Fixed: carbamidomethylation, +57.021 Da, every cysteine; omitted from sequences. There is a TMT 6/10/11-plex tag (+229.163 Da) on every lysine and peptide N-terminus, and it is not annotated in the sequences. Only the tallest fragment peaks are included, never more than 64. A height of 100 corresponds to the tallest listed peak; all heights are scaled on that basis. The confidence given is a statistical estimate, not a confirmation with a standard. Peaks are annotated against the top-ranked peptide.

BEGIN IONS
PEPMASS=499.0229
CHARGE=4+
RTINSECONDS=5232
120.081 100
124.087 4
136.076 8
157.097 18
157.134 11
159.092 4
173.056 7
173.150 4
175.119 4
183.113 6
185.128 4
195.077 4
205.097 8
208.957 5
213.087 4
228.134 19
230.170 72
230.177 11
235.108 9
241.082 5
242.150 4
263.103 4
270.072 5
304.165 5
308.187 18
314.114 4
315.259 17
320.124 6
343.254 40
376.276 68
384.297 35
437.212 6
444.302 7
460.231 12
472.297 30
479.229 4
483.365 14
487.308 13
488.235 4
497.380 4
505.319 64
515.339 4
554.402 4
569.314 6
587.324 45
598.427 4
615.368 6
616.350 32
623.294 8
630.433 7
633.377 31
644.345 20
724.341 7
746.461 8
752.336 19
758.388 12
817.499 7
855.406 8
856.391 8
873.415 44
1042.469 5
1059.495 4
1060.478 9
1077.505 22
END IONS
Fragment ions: 376.276 (y1 +K), 505.319 (y2 +E), 633.377 (y3 +Q), 746.461 (y4 +I), 817.499 (y5 +A), 343.254 (b1 +I), 472.297 (b2 +E), 587.324 (b3 +D), 644.345 (b4 +G), 758.388 (b5 +N), 873.415 (b6 +D), 1077.505 (b8 +FG), 487.308 (y2-18), 615.368 (y3-18), 616.350 (y3-17), 308.187 (y3-18(2+)), 569.314 (b3-18), 855.406 (b6-18), 856.391 (b6-17), 1059.495 (b8-18), 1060.478 (b8-17), 315.259 (a1), 444.302 (a2), 157.097 (internal GV), 157.134 (internal AI-28), 173.056 (internal DG), 185.128 (internal AI), 205.097 (internal FG), 228.134 (internal GVA), 235.108 (internal DF-28), 242.150 (internal IQ), 263.103 (internal DF), 304.165 (internal FGV), 320.124 (internal DFG), 120.081 (imm(F)), 230.170 (whole tag)
Best match: IEDGNDFGVAIQEK
ID confidence: confident, 99%
Modifications: only the fixed ones | Molecular formula: C82[13C]8H143N19[15N]2O29 | Precursor error: +2.8 ppm | Bond coverage: 12 of 13

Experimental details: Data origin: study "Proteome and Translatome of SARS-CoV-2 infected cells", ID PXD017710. Species: Homo sapiens. Proteolysis: trypsin. Recorded with HCD fragmentation (instrument: Q Exactive HF).